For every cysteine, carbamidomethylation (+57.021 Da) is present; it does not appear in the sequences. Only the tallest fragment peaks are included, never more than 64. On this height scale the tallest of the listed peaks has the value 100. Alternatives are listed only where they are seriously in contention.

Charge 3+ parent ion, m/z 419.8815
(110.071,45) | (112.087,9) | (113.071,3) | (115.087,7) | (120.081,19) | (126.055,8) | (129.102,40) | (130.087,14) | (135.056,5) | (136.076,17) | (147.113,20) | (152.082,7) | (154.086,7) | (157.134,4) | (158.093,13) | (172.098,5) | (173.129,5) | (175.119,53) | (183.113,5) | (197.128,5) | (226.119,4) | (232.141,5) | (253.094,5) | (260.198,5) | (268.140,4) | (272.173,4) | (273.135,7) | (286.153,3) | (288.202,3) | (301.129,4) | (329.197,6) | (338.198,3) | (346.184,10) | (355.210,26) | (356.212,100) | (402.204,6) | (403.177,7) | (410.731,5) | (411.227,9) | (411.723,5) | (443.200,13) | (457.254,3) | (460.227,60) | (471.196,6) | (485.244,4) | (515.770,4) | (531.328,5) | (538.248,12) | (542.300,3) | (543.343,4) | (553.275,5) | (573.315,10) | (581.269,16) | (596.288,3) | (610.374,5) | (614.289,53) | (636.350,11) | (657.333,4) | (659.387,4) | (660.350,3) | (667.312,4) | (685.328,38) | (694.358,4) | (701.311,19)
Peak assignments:
  112.087 immonium R-NH3
  158.093 y1-NH3
  175.119 y1
  232.141 y2
  268.140 b2-H2O
  286.153 b2
  346.184 y3
  443.200 y4-NH3
  460.227 y4
  573.315 y5
  614.289 b6
  657.333 a7
  667.312 b7-H2O
  685.328 b7
Suggested sequence: ERGVGDAINNGR, 99%
Modified residues: none; Calculated mass: 1256.6222 Da; Backbone bonds with an ion: 7 of 11; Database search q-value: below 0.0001; Protein's organism: Homo sapiens; Neutral mass: 1256.623 Da; Order not shown by the fragments: E1-R2, G3-D6

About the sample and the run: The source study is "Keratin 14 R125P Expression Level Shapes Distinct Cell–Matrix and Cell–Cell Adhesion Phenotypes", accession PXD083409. The biological material was derived from Homo sapiens. Conditions of this sample: material: integrin adhesion complexes from keratinocytes; time: 72 h culture; extract: DTBP-crosslinked integrin adhesion complex isolation, in-gel trypsin digestion. Proteolytic enzyme: trypsin. Which instrument? Q Exactive HF.